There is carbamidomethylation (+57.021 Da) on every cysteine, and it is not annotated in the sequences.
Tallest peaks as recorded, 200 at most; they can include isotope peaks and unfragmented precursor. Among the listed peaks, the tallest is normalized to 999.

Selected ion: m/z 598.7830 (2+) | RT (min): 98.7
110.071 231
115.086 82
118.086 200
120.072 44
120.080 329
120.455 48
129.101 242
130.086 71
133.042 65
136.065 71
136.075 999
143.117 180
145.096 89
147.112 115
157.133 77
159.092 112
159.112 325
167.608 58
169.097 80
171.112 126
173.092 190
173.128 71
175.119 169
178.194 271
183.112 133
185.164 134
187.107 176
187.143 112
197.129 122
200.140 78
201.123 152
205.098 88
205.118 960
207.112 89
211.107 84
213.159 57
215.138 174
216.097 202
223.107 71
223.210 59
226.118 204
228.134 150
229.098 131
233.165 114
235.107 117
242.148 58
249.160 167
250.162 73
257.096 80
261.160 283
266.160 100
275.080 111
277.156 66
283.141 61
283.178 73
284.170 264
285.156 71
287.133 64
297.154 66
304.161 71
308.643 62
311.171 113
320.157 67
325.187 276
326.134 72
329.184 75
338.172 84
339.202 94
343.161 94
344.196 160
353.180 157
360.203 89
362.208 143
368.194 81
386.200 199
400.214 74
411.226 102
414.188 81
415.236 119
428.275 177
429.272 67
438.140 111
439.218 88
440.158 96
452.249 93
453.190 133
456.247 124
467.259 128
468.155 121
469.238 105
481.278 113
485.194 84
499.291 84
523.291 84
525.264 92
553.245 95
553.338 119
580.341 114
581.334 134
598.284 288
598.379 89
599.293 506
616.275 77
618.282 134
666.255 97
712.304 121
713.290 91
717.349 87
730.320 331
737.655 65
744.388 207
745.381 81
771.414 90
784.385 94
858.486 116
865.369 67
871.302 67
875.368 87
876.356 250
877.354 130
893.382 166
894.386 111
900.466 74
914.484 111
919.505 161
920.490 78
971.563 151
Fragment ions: y1 118.086 | y2 205.118 | b2 228.134 | b3 343.161 | b4 456.247 | b5 616.275 | b6 730.320 | b7 893.382 | y2-H2O 187.107 | b2-NH3 211.107 | b3-NH3 326.134 | b4-NH3 439.218 | b6-H2O 712.304 | b6-NH3 713.290 | b7-H2O 875.368 | b7-NH3 876.356 | a2 200.140 | C(cam) immonium 133.042 | Y immonium 136.075 | b7-NH3 13C 877.354 | b7 13C 894.386
Putative peptide: QVDLCNYVSV
Match confidence: near certain, 99%
Theoretical neutral mass: 1195.5543 Da
Mass error: -2.4 ppm
Intensity explained: 25%
Bond coverage: 8 of 9
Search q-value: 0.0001
Species: Homo sapiens
Neutral mass: 1195.551 Da
Specificity: one end was not made by the enzyme
Order not shown by the fragments: Q1-V2

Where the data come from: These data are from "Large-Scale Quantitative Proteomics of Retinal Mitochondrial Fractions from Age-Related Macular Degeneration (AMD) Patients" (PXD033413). The sample was taken from Homo sapiens. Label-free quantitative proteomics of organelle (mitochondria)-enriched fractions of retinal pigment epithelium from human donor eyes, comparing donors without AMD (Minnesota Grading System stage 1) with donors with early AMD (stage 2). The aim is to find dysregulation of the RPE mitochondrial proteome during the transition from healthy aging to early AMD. Conditions of this sample: material: retinal pigment epithelium, organelle-enriched fraction; clinical group: no AMD (Minnesota Grading System stage 1). Enzymatic digestion was performed using trypsin. Data were collected on Orbitrap Fusion Lumos.